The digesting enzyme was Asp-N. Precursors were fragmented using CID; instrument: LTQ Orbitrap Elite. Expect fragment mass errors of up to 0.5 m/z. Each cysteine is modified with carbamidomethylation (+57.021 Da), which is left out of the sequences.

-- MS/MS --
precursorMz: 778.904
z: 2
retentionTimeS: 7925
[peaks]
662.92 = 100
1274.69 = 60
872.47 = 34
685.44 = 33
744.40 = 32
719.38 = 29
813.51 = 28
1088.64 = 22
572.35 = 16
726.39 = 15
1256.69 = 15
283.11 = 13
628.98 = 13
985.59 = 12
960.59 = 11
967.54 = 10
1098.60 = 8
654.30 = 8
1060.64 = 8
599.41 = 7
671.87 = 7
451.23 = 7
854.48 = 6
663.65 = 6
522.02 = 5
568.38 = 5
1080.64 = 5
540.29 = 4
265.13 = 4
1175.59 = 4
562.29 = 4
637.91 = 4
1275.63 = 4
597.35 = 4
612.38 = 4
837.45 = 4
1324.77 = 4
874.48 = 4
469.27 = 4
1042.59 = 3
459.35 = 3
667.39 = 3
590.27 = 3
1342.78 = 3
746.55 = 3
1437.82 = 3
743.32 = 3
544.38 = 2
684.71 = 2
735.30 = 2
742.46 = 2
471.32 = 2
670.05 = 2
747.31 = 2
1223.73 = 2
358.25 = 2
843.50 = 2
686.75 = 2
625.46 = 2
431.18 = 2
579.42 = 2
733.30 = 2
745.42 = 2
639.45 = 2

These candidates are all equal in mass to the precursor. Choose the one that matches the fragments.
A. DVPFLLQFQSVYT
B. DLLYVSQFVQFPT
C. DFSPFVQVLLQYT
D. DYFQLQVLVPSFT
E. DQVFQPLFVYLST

Choice A, DVPFLLQFQSVYT.

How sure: 0.99
Annotated peaks: 265.13 y2-H2O, 283.11 y2, 431.18 a4, 451.23 y4-H2O, 459.35 b4, 469.27 y4, 544.38 a5, 572.35 b5, 579.42 y5-H2O, 597.35 y5, 667.39 b6-H2O, 685.44 b6, 726.39 y6-H2O, 744.40 y6, 745.42 y6 isotope, 813.51 b7, 854.48 y7-H2O, 872.47 y7, 960.59 b8, 967.54 y8-H2O, 985.59 y8, 1060.64 a9, 1080.64 y9-H2O, 1088.64 b9, 1098.60 y9, 1175.59 b10, 1256.69 b11-H2O, 1274.69 b11, 1275.63 b11 isotope, 1324.77 y11-H2O, 1342.78 y11, 1437.82 b12